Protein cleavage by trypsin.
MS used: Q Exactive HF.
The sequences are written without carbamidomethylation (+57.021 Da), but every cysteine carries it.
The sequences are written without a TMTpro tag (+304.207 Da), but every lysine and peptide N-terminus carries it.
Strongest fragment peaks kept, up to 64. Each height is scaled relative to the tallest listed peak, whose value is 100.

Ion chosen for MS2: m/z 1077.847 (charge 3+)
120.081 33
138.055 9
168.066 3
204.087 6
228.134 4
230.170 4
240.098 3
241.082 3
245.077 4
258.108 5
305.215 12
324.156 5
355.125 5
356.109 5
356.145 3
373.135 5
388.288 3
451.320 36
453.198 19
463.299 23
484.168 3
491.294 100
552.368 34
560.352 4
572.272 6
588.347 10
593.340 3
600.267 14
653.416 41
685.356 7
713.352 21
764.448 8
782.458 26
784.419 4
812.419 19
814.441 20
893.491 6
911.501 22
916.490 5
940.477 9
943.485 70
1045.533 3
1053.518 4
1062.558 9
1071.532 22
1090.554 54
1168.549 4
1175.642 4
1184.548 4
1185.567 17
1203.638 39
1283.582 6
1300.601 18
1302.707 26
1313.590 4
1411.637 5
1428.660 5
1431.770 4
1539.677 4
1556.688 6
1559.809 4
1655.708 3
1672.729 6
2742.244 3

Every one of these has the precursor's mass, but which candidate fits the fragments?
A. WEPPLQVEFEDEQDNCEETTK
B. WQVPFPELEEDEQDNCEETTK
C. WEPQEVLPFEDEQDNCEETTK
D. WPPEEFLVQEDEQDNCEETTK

Option: D; peptide: WPPEEFLVQEDEQDNCEETTK.

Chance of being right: 99%
Annotation:
451.320	y1
552.368	y2
653.416	y3
782.458	y4
911.501	y5
1071.532	y6
1185.567	y7
1300.601	y8
1428.660	y9
1672.729	y11
491.294	b1
588.347	b2
814.441	b4
943.485	b5
1090.554	b6
1203.638	b7
1302.707	b8
1559.809	b10
764.448	y4-18
893.491	y5-18
1053.518	y6-18
1168.549	y7-17
1283.582	y8-17
1411.637	y9-17
1655.708	y11-17
1313.590	y19-18^2+
463.299	a1
560.352	a2
1062.558	a6
1175.642	a7
228.134	int VQ
240.098	int QE-18
245.077	int ED
258.108	int QE
324.156	int PPE
355.125	int QED-18
356.145	int PEE
373.135	int QED
453.198	int PPEE
600.267	int PPEEF
713.352	int PPEEFL
120.081	Imm-F
305.215	cleaved tag